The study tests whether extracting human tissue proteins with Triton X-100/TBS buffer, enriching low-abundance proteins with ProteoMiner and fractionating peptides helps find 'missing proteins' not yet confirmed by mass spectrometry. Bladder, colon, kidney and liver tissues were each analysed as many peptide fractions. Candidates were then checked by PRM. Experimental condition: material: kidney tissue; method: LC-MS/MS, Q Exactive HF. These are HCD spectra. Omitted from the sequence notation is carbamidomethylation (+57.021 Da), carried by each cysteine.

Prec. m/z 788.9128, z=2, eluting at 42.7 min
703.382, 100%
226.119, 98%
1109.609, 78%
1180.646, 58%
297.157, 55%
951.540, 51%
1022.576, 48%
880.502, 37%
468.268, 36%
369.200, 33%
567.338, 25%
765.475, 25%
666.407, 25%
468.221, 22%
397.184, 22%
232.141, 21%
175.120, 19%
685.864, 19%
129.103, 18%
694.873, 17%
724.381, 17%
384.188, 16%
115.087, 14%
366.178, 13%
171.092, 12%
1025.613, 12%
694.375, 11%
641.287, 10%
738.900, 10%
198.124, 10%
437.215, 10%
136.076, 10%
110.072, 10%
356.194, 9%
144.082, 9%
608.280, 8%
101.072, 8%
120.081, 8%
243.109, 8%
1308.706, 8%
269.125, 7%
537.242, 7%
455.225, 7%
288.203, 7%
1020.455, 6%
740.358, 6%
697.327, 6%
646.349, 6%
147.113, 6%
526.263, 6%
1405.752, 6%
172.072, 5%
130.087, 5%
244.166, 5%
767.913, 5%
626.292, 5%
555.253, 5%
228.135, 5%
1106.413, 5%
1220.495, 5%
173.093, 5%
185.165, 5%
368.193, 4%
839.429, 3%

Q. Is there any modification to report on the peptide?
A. Yes, namely carbamylation on the N-terminus.

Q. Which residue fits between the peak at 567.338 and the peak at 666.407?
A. Measured gap 99.069 versus residue mass 99.068: a match to valine (V).

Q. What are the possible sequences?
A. [+43.0058]-GAPQASAADVVVVHGR [confident, 99%]

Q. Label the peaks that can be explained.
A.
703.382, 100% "y14++"
226.119, 98% "int PQ"
1109.609, 78% "y11"
1180.646, 58% "y12"
297.157, 55% "int APQ"
951.540, 51% "y9"
1022.576, 48% "y10"
880.502, 37% "y8"
468.268, 36% "y4"
369.200, 33% "y3"
567.338, 25% "y5"
765.475, 25% "y7"
666.407, 25% "y6"
468.221, 22% "b5"
397.184, 22% "b4"
232.141, 21% "y2"
175.120, 19% "y1"
685.864, 19% "?"
129.103, 18% "?"
694.873, 17% "y14-NH3++"
724.381, 17% "?"
384.188, 16% "int PQAS"
115.087, 14% "?"
366.178, 13% "?"
171.092, 12% "?"
1025.613, 12% "?"
694.375, 11% "y14-H2O++"
641.287, 10% "?"
738.900, 10% "y15++"
198.124, 10% "int PQ-CO"
437.215, 10% "?"
136.076, 10% "?"
110.072, 10% "imm H"
356.194, 9% "?"
144.082, 9% "?"
608.280, 8% "b7-H2O"
101.072, 8% "imm Q"
120.081, 8% "?"
243.109, 8% "?"
1308.706, 8% "y13"
269.125, 7% "b3"
537.242, 7% "b6-H2O"
455.225, 7% "int PQASA"
288.203, 7% "?"
1020.455, 6% "?"
740.358, 6% "?"
697.327, 6% "b8"
646.349, 6% "?"
147.113, 6% "?"
526.263, 6% "int PQASAA"
1405.752, 6% "y14"
172.072, 5% "b2"
130.087, 5% "?"
244.166, 5% "?"
767.913, 5% "?"
626.292, 5% "b7"
555.253, 5% "b6"
228.135, 5% "?"
1106.413, 5% "?"
1220.495, 5% "?"
173.093, 5% "?"
185.165, 5% "?"
368.193, 4% "int APQA"
839.429, 3% "?"

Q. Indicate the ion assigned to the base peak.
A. Ion y14++ is the peak at m/z 703.382: the last 14 residues (PQASAADVVVVHGR), charge 2+.

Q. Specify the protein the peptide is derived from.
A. 3-ketoacyl-CoA thiolase, peroxisomal (ACAA1, P09110), residues 29 to 44.